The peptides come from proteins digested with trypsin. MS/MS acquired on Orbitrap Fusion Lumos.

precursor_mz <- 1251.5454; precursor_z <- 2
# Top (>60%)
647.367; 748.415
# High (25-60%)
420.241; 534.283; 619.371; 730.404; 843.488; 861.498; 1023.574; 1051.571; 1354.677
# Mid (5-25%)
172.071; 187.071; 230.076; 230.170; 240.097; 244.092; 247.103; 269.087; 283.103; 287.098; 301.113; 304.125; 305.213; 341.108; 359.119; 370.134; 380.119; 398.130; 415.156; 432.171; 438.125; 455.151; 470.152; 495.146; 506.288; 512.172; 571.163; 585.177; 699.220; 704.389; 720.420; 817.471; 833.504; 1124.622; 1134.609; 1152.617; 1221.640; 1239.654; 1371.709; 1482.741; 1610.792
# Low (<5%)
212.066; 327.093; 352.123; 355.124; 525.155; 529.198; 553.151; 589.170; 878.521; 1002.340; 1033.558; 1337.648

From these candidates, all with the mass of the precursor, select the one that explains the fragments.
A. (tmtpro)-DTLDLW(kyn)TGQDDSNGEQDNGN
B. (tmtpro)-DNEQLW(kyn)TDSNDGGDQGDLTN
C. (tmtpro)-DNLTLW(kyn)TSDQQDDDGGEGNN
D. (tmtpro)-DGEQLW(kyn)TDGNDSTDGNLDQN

The answer is C. Count of matched b and y ions: 2 for A, 2 for B, 13 for C and 1 for D.

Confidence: fairly confident, 90%
Annotation:
247.10	y(2)
304.13	y(3)
420.24	b(1)
534.28	b(2)
647.37	b(3)
748.42	b(4)
861.50	b(5)
1051.57	b(6)
1152.62	b(7)
1239.65	b(8)
1354.68	b(9)
1482.74	b(10)
1610.79	b(11)
230.08	y(2)-17
287.10	y(3)-17
415.16	y(4)-18
529.20	y(6)-18
1002.34	y(10)-18
730.40	b(4)-18
843.49	b(5)-18
1033.56	b(6)-18
1134.61	b(7)-18
1221.64	b(8)-18
1337.65	b(9)-17
506.29	a(2)
619.37	a(3)
720.42	a(4)
833.50	a(5)
1023.57	a(6)
1124.62	a(7)
172.07	GN internal
187.07	GE internal
244.09	DQ internal
283.10	EGN-18 internal
301.11	EGN internal
359.12	QDD internal
432.17	TSDQ internal
305.21	intact tag